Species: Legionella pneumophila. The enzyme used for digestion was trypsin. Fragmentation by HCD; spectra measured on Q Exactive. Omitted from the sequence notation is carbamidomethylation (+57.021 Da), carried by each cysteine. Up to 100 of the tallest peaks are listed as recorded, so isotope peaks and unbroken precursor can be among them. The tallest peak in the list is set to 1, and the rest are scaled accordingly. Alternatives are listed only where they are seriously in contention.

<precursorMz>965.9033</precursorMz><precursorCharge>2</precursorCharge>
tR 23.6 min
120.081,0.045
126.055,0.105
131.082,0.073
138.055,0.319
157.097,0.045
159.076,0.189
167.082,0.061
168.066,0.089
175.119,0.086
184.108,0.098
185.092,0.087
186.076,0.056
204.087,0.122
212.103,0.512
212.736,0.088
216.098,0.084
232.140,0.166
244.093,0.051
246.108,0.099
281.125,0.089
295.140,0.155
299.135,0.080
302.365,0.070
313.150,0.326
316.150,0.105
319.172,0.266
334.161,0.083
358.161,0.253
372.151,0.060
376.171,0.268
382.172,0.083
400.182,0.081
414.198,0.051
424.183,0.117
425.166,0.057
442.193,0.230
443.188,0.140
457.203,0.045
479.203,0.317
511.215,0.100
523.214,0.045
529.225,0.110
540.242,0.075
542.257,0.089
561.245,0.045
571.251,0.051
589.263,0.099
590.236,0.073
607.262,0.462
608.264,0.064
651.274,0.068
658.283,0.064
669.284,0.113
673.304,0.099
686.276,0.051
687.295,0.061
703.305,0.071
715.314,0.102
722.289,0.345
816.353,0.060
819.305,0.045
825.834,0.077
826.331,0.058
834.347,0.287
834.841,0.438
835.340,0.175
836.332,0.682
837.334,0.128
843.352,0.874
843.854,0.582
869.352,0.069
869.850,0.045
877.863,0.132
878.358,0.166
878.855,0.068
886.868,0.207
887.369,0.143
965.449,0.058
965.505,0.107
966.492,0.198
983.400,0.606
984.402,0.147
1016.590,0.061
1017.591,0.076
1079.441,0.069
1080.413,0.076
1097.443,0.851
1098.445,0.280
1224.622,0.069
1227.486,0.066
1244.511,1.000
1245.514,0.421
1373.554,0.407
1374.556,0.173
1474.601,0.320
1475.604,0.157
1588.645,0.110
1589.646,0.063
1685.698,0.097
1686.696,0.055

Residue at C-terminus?
Arginine, R.

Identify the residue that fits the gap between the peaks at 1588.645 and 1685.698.
The gap equals 97.053 and corresponds to proline (P), which has a residue mass of 97.053.

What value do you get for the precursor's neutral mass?
The expression (m/z − 1.00728) × 2 evaluates to 1929.792 Da.

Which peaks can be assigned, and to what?
175.119 y1, 232.140 y2, 319.172 y3, 479.203 y4, 607.262 y5, 722.289 y6, 836.332 y7, 983.400 y8, 1097.443 y9, 1244.511 y10, 1373.554 y11, 1474.601 y12, 1588.645 y13, 1685.698 y14, 843.352 y14(2+), 886.868 y15(2+), 159.076 b2, 246.108 b3, 457.203 b5, 687.295 b7, 590.236 y5-NH3, 819.305 y7-NH3, 1079.441 y9-H2O, 1080.413 y9-NH3, 1227.486 y10-NH3, 834.841 y14-NH3(2+), 877.863 y15-H2O(2+), 878.358 y15-NH3(2+), 540.242 b6-H2O, 669.284 b7-H2O, 816.353 b8-H2O, 131.082 a2, 157.097 internal SP-CO, 167.082 internal SP-H2O, 184.108 internal PN-CO, 185.092 internal SP, 212.103 internal PN, 216.098 internal NT, 244.093 internal DQ, 281.125 internal SPN-H2O, 295.140 internal PNT-H2O, 299.135 internal SPN, 313.150 internal PNT, 400.182 internal SPNT, 442.193 internal PNTE, 589.263 internal PNTEF, 703.305 internal PNTEFN, 120.081 imm(F), 608.264 y5 13C, 835.340 y14-NH3(2+) 13C, 837.334 y7 13C, 843.854 y14(2+) 13C, 878.855 y15-NH3(2+) 13C, 887.369 y15(2+) 13C, 984.402 y8 13C, 1098.445 y9 13C, 1245.514 y10 13C, 1374.556 y11 13C, 1475.604 y12 13C, 1589.646 y13 13C, 1686.696 y14 13C

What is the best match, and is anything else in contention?
SASPNTEFNFNDQCSGR
Match confidence: near certain, 99%

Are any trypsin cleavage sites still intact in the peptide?
None present.

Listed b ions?
b2, b3, b5 and b7.